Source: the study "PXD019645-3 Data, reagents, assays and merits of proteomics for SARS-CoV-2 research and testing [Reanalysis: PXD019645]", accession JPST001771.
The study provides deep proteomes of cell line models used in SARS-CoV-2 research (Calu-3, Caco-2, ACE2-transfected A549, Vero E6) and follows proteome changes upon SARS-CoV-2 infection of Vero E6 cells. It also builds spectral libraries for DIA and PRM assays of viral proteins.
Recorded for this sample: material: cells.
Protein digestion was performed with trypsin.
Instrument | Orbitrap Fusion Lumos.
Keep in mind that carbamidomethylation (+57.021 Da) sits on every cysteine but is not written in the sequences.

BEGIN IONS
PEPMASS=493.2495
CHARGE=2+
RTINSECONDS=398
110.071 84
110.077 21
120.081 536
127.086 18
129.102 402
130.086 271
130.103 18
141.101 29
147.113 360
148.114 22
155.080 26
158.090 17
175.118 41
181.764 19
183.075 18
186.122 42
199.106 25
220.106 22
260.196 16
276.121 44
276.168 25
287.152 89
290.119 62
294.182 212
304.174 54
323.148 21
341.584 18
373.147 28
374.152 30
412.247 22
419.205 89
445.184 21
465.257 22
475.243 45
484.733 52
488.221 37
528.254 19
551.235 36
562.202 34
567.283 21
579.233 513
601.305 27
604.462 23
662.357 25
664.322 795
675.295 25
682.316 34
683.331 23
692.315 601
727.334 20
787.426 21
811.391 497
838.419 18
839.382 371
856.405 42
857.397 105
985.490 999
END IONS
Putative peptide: FRDCLFK [99%]
PTMs: only the fixed ones
Formula: C45H68N12O11S
Theoretical neutral mass: 984.4851 Da
Precursor mass error: -0.7 ppm
Bonds covered: 6 of 6
Observed mass: 984.484 Da
Peak labels: immonium F (120.081), y1-H2O+ (129.102), y1-NH3+ (130.086), y1-H2O+ 13C (130.103), y1+ (147.113), y1+ 13C (148.114), y2-H2O+ (276.168), b2-NH3+ (287.152), b4++ (290.119), y2+ (294.182), b2+ (304.174), b3+ (419.205), parent-NH3++ (484.733), a4+ (551.235), b4-NH3+ (562.202), y4+ (567.283), b4+ (579.233), y5-H2O+ (664.322), b5-NH3+ (675.295), y5+ (682.316), b5+ (692.315), a6+ (811.391), y6+ (838.419), b6+ (839.382), parent+ (985.490)